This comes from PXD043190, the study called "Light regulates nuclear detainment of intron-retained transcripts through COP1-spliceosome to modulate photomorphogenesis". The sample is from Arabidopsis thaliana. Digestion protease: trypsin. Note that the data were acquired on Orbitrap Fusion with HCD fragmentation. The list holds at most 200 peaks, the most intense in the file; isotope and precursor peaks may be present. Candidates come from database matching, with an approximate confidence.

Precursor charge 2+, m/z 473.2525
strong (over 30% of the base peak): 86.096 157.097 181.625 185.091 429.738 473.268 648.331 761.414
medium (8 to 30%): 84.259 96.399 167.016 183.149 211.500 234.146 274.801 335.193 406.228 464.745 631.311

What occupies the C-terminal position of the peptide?
Lysine, symbol K.

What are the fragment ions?
234.146  y2+ +SK
335.193  y3+ +T
406.228  y4+ +A
648.331  y6+ +NQ
761.414  y7+ +I
429.738  y8++ +P
185.091  b2+ +SP
631.311  y6-NH3+
157.097  a2+
464.745  parent-NH3++
86.096  immonium L/I

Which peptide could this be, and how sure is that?
SPINQATSK
Posterior probability: 99%
Runners-up: none found

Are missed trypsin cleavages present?
It has none.

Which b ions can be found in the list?
b2.

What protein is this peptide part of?
Brefeldin A-inhibited guanine nucleotide-exchange protein 5 (BIG5, F4IXW2), residues 213 to 221 (other genes whose proteins hold it: 4).